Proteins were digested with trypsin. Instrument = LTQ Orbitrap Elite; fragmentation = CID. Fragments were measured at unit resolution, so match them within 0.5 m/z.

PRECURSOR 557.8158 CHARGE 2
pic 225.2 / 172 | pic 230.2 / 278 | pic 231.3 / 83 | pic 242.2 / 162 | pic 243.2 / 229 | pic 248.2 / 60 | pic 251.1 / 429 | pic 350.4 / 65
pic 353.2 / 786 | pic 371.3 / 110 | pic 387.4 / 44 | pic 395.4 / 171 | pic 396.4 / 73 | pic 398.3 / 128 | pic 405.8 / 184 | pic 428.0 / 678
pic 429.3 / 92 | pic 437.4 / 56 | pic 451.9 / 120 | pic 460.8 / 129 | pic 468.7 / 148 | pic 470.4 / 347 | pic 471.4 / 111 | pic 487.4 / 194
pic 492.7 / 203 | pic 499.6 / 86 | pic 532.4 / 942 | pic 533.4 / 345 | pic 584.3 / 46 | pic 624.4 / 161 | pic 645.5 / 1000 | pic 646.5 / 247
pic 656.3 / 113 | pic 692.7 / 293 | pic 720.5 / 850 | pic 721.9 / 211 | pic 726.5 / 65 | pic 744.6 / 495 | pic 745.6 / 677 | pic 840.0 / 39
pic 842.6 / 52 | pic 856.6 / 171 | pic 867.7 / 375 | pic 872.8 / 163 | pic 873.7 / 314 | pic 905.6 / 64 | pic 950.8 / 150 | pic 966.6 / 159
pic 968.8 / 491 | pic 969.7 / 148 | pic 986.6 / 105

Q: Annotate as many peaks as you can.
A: y2 +TK = 248.2 | y3 +F = 395.4 | y4 +H = 532.4 | y5 +L = 645.5 | y6 +V = 744.6 | y7 +Q = 872.8 | y8^2+ +T = 487.4 | b2 +(fo)-IT = 243.2 | b3 +Q = 371.3 | b4 +V = 470.4 | b6 +LH = 720.5 | b7 +F = 867.7 | b8 +T = 968.8 | y2-18 = 230.2 | y6-18 = 726.5 | b2-18 = 225.2 | b3-18 = 353.2 | b4 13C = 471.4 | y4 13C = 533.4 | y5 13C = 646.5 | b8 13C = 969.7

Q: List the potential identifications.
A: (fo)-ITQVLHFTK
Estimated probability: 85%

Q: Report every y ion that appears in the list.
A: y2, y3, y4, y5, y6, y7 and y8.

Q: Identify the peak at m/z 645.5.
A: That peak, m/z 645.5, is y5: the last 5 residues (LHFTK), charge 1+.

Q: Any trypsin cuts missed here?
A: No site was missed.